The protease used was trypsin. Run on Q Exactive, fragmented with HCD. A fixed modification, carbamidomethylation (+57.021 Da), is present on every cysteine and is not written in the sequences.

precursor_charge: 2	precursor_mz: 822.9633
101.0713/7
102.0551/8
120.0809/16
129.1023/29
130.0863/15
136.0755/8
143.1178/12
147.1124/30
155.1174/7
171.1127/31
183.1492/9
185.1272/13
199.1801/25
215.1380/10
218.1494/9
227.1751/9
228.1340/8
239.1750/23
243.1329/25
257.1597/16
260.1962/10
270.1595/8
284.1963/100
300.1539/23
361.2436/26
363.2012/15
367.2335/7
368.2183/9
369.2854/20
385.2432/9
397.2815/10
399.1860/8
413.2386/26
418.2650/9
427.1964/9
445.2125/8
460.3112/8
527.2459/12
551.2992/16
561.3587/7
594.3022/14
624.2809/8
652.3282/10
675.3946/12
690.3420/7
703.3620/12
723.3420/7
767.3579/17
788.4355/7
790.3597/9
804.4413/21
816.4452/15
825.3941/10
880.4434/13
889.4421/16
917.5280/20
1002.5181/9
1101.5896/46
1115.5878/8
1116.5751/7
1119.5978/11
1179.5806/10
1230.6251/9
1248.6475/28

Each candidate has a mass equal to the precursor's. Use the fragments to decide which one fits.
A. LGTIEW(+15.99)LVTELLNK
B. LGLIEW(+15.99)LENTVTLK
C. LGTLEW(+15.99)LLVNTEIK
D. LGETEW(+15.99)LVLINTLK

Selected: B, LGLIEW(+15.99)LENTVTLK.

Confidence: 90%
Labelled peaks:
147.1124	y(1)
260.1962	y(2)
361.2436	y(3)
460.3112	y(4)
561.3587	y(5)
804.4413	y(7)
917.5280	y(8)
1119.5978	y(9)
1248.6475	y(10)
171.1127	b(2)
284.1963	b(3)
397.2815	b(4)
129.1023	y(1)-18
130.0863	y(1)-17
1101.5896	y(9)-18
551.2992	y(9)-18^2+
1230.6251	y(10)-18
143.1178	a(2)
369.2854	a(4)
199.1801	int(LI-28)
215.1380	int(TL)
227.1751	int(LI)
243.1329	int(IE)
413.2386	int(GLIE)
102.0551	E immonium